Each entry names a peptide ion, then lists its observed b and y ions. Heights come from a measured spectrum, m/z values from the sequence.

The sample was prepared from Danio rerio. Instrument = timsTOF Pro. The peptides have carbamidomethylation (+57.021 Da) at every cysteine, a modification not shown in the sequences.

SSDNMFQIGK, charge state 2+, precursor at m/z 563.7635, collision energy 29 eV
(290.10 : 23.6) <b3>
(317.22 : 80.0) <y3>
(404.14 : 34.3) <b4>
(445.28 : 70.7) <y4>
(535.18 : 23.6) <b5>
(592.35 : 100.0) <y5>
(682.25 : 17.9) <b6>
(723.39 : 54.3) <y6>
(810.31 : 25.0) <b7>
(837.43 : 59.3) <y7>
(923.39 : 15.7) <b8>
(952.46 : 31.4) <y8>
(1039.49 : 15.7) <y9>

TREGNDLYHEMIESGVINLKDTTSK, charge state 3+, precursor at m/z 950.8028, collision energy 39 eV
(335.19 : 9.2) <y3>
(436.24 : 3.2) <y4>
(510.29 : 3.3) <y9++>
(543.75 : 6.3) <b9++>
(588.34 : 5.7) <y11++>
(608.27 : 8.5) <b10++>
(631.85 : 1.6) <y12++>
(673.29 : 2.1) <b6>
(673.79 : 10.6) <b11++>
(679.36 : 8.7) <y6>
(696.37 : 7.1) <y13++>
(730.34 : 3.5) <b12++>
(752.91 : 9.2) <y14++>
(786.37 : 4.7) <b7>
(792.45 : 3.2) <y7>
(794.86 : 6.0) <b13++>
(866.88 : 7.4) <b15++>
(882.96 : 8.1) <y16++>
(906.49 : 1.6) <y8>
(916.42 : 1.4) <b16++>
(949.44 : 1.4) <b8>
(951.49 : 100.0) <y17++>
(972.96 : 6.5) <b17++>
(1019.57 : 1.6) <y9>
(1029.98 : 7.1) <b18++>
(1086.52 : 5.1) <b19++>
(1118.64 : 6.6) <y10>
(1215.54 : 5.2) <b10>
(1391.74 : 1.4) <y13>

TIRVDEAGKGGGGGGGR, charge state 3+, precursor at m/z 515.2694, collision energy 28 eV
(230.62 : 1.3) <y6++>
(289.16 : 1.7) <y3>
(346.18 : 3.2) <y4>
(351.69 : 11.2) <y9++>
(357.69 : 3.4) <b6++>
(371.24 : 2.6) <b3>
(380.20 : 5.5) <y10++>
(393.21 : 0.5) <b7++>
(403.20 : 5.6) <y5>
(415.71 : 8.2) <y11++>
(421.72 : 2.5) <b8++>
(460.23 : 6.4) <y6>
(470.31 : 1.2) <b4>
(480.24 : 2.9) <y12++>
(485.77 : 1.8) <b9++>
(514.28 : 11.7) <b10++>
(517.25 : 27.3) <y7>
(537.75 : 2.7) <y13++>
(542.79 : 6.6) <b11++>
(571.30 : 2.6) <b12++>
(574.27 : 100.0) <y8>
(585.34 : 15.9) <b5>
(587.28 : 5.4) <y14++>
(599.81 : 2.7) <b13++>
(628.32 : 2.7) <b14++>
(656.83 : 5.0) <b15++>
(665.33 : 3.1) <y15++>
(685.34 : 2.9) <b16++>
(702.36 : 3.1) <y9>
(714.38 : 17.5) <b6>
(721.88 : 1.2) <y16++>
(759.39 : 8.8) <y10>
(785.42 : 10.6) <b7>
(830.42 : 2.3) <y11>
(842.44 : 17.2) <b8>
(970.53 : 2.5) <b9>
(1027.55 : 0.9) <b10>
(1084.57 : 1.6) <b11>

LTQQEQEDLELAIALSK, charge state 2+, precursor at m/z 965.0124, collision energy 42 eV
(343.20 : 80.7) <b3>
(347.23 : 38.7) <y3>
(418.27 : 100.0) <y4>
(471.26 : 41.9) <b4>
(531.35 : 64.5) <y5>
(600.30 : 40.3) <b5>
(602.39 : 66.1) <y6>
(715.47 : 70.9) <y7>
(728.36 : 95.2) <b6>
(844.51 : 16.1) <y8>
(857.40 : 33.9) <b7>
(957.60 : 17.7) <y9>
(1214.55 : 17.7) <b10>
(1398.67 : 93.6) <b12>

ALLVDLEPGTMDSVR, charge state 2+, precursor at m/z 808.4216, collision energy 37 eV
(298.21 : 11.9) <b3>
(361.22 : 11.0) <y3>
(397.28 : 8.6) <b4>
(476.25 : 8.4) <y4>
(512.31 : 26.5) <b5>
(607.29 : 7.1) <y5>
(625.39 : 24.4) <b6>
(708.33 : 7.4) <y6>
(754.43 : 18.4) <b7>
(765.36 : 4.8) <y7>
(851.49 : 5.6) <b8>
(862.41 : 100.0) <y8>
(908.51 : 3.3) <b9>
(991.45 : 21.7) <y9>
(1104.54 : 9.9) <y10>
(1140.60 : 4.5) <b11>
(1219.56 : 13.3) <y11>
(1318.63 : 1.4) <y12>

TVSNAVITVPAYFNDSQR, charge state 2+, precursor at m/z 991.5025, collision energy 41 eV
(288.16 : 77.8) <b3>
(303.18 : 55.6) <y2>
(390.21 : 33.3) <y3>
(473.24 : 75.9) <b5>
(572.30 : 81.5) <b6>
(619.28 : 40.7) <y5>
(685.39 : 100.0) <b7>
(766.35 : 59.3) <y6>
(786.44 : 42.6) <b8>
(885.50 : 18.5) <b9>
(1097.50 : 88.9) <y9>
(1196.57 : 18.5) <y10>
(1297.62 : 92.6) <y11>
(1410.70 : 81.5) <y12>
(1580.81 : 16.7) <y14>

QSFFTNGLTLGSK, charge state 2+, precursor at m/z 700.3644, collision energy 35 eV
(216.10 : 54.9) <b2>
(234.14 : 46.5) <y2>
(291.17 : 53.5) <y3>
(363.17 : 38.0) <b3>
(404.25 : 53.5) <y4>
(505.30 : 97.2) <y5>
(510.23 : 46.5) <b4>
(611.28 : 45.1) <b5>
(618.38 : 100.0) <y6>
(675.40 : 38.0) <y7>
(789.45 : 36.6) <y8>
(890.49 : 64.8) <y9>
(1037.56 : 62.0) <y10>
(1271.66 : 16.9) <y12>

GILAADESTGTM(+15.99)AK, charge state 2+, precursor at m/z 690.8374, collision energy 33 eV
(284.20 : 49.0) <b3>
(355.23 : 65.0) <b4>
(365.19 : 25.0) <y3>
(426.27 : 51.0) <b5>
(466.23 : 19.0) <y4>
(523.25 : 40.0) <y5>
(541.30 : 21.0) <b6>
(624.30 : 33.0) <y6>
(670.34 : 29.0) <b7>
(711.33 : 100.0) <y7>
(757.37 : 30.0) <b8>
(840.38 : 54.0) <y8>
(955.40 : 9.0) <y9>
(1026.44 : 100.0) <y10>
(1097.48 : 10.0) <y11>
(1210.56 : 9.0) <y12>

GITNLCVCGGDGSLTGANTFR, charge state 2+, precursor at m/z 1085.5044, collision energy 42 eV
(272.16 : 62.6) <b3>
(386.20 : 100.0) <b4>
(423.24 : 25.3) <y3>
(499.29 : 68.7) <b5>
(537.28 : 48.2) <y4>
(608.32 : 30.1) <y5>
(659.32 : 39.8) <b6>
(665.34 : 62.6) <y6>
(758.39 : 48.2) <b7>
(766.38 : 30.1) <y7>
(879.47 : 30.1) <y8>
(918.42 : 27.7) <b8>
(966.50 : 10.8) <y9>
(975.44 : 13.3) <b9>
(1023.52 : 10.8) <y10>
(1032.46 : 77.1) <b10>
(1138.55 : 27.7) <y11>
(1147.49 : 21.7) <b11>
(1195.57 : 28.9) <y12>
(1252.59 : 44.6) <y13>
(1291.54 : 30.1) <b13>
(1412.62 : 26.5) <y14>

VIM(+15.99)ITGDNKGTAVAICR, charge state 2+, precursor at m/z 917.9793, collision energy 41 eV
(335.15 : 95.2) <y2>
(360.20 : 100.0) <b3>
(473.28 : 90.5) <b4>
(519.27 : 26.2) <y4>
(574.33 : 73.8) <b5>
(618.34 : 52.4) <y5>
(631.35 : 21.4) <b6>
(689.38 : 21.4) <y6>
(746.38 : 54.8) <b7>
(790.42 : 35.7) <y7>
(847.45 : 100.0) <y8>
(1204.61 : 28.6) <y11>